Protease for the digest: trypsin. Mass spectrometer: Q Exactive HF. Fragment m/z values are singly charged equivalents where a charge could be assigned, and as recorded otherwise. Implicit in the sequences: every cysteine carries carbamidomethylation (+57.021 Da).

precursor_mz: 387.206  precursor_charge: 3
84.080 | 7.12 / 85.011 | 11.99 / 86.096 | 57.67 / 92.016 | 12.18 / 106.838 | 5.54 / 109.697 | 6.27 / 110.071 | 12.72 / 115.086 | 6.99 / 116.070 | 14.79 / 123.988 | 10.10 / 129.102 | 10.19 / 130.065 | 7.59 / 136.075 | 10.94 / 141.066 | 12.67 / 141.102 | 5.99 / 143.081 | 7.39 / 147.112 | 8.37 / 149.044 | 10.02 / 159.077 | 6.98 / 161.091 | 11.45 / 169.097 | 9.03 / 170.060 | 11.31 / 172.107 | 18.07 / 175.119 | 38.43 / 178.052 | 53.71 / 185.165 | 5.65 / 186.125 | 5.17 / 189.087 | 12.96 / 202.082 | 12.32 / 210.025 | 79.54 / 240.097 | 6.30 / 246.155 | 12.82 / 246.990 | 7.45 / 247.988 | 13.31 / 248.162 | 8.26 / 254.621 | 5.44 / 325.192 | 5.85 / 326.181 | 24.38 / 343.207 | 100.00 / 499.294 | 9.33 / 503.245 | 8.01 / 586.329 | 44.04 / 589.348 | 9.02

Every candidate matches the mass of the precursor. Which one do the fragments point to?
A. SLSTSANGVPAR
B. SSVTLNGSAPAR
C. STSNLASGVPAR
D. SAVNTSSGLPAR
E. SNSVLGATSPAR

C
Totals of matched b and y ions: 5 for A, 4 for B, 8 for C, 5 for D and 5 for E.

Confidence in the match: firm, 99%
Peak labels: 86.096 [imm L/I], 141.066 [int AS-H2O], 141.102 [int PA-CO], 159.077 [int AS], 161.091 [a2], 169.097 [int PA], 172.107 [y3²⁺], 175.119 [y1], 189.087 [b2], 202.082 [int SN], 246.155 [y2], 326.181 [y3-NH3], 343.207 [y3], 499.294 [y5], 503.245 [b5], 586.329 [y6]